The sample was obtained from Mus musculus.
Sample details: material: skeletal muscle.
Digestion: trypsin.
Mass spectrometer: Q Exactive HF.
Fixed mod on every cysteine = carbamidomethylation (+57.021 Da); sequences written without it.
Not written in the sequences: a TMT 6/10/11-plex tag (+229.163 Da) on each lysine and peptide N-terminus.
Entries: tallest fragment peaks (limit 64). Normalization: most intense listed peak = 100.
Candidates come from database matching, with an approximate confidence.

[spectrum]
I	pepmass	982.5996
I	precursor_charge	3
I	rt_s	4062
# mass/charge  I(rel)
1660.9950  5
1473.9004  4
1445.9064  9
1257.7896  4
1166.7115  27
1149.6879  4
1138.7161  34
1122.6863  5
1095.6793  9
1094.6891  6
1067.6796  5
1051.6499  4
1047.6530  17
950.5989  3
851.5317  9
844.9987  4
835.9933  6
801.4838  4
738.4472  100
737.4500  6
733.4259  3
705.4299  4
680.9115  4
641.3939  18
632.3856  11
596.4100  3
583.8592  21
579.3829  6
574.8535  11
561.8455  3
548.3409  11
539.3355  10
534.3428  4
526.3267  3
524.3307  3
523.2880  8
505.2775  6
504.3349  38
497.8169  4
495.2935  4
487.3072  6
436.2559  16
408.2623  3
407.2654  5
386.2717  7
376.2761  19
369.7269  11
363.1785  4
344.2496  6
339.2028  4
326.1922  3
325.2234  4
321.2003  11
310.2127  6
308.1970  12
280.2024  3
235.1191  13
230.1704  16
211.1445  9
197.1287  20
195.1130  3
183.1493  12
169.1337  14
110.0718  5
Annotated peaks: 110.0718: imm H | 169.1337: PV-28 internal | 183.1493: PI-28 internal | 195.1130: PP internal | 197.1287: PV internal | 211.1445: PI internal | 230.1704: whole tag | 235.1191: PH internal | 308.1970: PIP internal | 310.2127: LPV internal | 321.2003: y3^2 | 339.2028: PIQ internal | 363.1785: PHQ internal | 369.7269: y4^2 | 376.2761: y1 | 386.2717: b1 | 407.2654: PLPV internal | 436.2559: PPIQ internal | 487.3072: y2-17 | 497.8169: b7^2 | 504.3349: y2 | 523.2880: PPIQS internal | 524.3307: y7^2 | 539.3355: b8-18^2 | 548.3409: b8^2 | 574.8535: b9-18^2 | 579.3829: b3-17 | 583.8592: b9^2 | 596.4100: b3 | 632.3856: b10^2 | 641.3939: y3 | 680.9115: b11^2 | 737.4500: b12^2 | 738.4472: y4 | 801.4838: b13^2 | 835.9933: b14-18^2 | 844.9987: b14^2 | 851.5317: y5 | 950.5989: y6 | 1047.6530: y7 | 1067.6796: a8 | 1095.6793: b8 | 1138.7161: a9 | 1149.6879: b9-17 | 1166.7115: b9 | 1257.7896: y9 | 1445.9064: a12 | 1473.9004: b12
Best hit: RPIPISTTAPPIQSPLPVIPHQK
Match confidence: 99%
Also possible: none close
Calculated mass: 2944.7632 Da; Bonds covered: 17 of 22; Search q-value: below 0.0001; Organism: Mus musculus; Precursor neutral mass: 2944.777 Da